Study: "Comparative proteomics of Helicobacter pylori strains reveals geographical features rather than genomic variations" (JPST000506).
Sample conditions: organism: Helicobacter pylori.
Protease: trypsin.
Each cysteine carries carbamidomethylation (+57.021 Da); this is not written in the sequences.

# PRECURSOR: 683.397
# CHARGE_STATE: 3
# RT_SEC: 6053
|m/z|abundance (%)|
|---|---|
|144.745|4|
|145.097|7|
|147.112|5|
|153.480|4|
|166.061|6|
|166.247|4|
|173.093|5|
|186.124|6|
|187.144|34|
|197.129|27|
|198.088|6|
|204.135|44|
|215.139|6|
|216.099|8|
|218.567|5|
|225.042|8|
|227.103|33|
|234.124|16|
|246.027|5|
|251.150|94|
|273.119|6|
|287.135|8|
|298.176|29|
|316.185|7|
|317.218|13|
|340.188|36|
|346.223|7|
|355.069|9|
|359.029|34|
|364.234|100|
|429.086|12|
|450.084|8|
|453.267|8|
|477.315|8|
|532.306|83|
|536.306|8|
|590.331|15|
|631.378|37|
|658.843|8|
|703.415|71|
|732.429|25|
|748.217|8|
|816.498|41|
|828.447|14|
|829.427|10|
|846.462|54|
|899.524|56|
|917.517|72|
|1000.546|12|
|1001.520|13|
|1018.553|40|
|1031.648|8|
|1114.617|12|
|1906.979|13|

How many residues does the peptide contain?
Length: 20 residues.

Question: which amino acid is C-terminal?
Residue: lysine (K).

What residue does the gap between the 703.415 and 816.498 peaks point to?
Difference 113.083, in line with leucine or isoleucine (L/I) (residue mass 113.084).

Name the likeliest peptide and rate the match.
1) LHLPEILTLTANTVGGTLGK, 0.99

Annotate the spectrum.
b_3 (364.234); b_2 (251.150); y_6 (532.306); b_6 (703.415); y_18++ (899.524); y_9 (846.462); y_2 (204.135); b_7 (816.498); y_11 (1018.553); y_7 (631.378); int LPE (340.188); int LT-CO (187.144); int PE (227.103); int TLT-H2O (298.176); int LT-H2O (197.129); y_8 (732.429); b_5 (590.331); y_11-NH3 (1001.520); y_3 (317.218); y_11-H2O (1000.546); y_12-NH3 (1114.617); int TAN (287.135); int NT (216.099); int TA-CO (145.097); int TLT (316.185); b_3-H2O (346.223); int LT (215.139); int NT-H2O (198.088); y_2-H2O (186.124); y_1 (147.112); int TA (173.093)